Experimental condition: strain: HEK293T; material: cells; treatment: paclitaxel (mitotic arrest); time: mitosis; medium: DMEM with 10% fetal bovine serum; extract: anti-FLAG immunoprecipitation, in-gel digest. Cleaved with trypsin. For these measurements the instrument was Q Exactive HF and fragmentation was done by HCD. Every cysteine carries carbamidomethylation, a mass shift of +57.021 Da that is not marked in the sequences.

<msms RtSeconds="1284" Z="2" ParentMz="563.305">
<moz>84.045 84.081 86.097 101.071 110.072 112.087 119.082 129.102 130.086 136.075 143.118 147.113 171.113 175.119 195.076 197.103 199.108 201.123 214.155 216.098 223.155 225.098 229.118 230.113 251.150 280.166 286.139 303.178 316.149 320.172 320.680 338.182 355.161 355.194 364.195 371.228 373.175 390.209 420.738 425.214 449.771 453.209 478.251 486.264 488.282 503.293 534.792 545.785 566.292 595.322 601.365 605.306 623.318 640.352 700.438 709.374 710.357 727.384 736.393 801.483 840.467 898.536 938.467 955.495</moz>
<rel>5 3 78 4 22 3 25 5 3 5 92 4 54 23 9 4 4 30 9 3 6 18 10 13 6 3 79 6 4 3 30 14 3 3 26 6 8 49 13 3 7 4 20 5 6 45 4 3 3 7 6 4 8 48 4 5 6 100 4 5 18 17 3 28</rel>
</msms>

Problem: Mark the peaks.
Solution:
* 727.38 = y6
* 143.12 = a2
* 286.14 = b3
* 86.10 = imm. L/I
* 171.11 = b2
* 390.21 = y3
* 640.35 = y5
* 503.29 = y4
* 201.12 = int. IS
* 320.68 = y5²⁺
* 955.50 = y8
* 364.20 = y6²⁺
* 175.12 = y1
* 110.07 = imm. H
* 478.25 = y8²⁺
* 840.47 = y7
* 225.10 = int. SH
* 338.18 = int. ISH
* 420.74 = y7²⁺
* 229.12 = int. LD
* 623.32 = b6
* 595.32 = a6
* 251.15 = int. HI
* 710.36 = y6-NH3
* 223.16 = int. HI-CO
* 303.18 = y2
* 84.05 = imm. Q-NH3
* 709.37 = y6-H2O
* 453.21 = int. DISH
* 605.31 = b6-H2O
* 736.39 = b7
* 197.10 = int. SH-CO
* 534.79 = y9²⁺
* 316.15 = int. DIS
* 101.07 = imm. Q
* 938.47 = y8-NH3
* 216.10 = int. SQ
* 320.17 = int. ISH-H2O
* 112.09 = imm. R-NH3
* 425.21 = int. SHIS
* 355.19 = y6-H2O²⁺

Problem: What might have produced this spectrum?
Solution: GLDISHISQR
Reliability: almost certain

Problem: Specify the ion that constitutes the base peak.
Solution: At m/z 727.384: y6, corresponding to the last 6 residues (SHISQR), charge 1+.

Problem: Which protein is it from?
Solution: Nuclear pore complex protein Nup93 (NUP93, Q8N1F7), residues 68 to 77.

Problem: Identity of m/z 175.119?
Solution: The signal at m/z 175.119 is annotated y1: the last residue (R), charge 1+.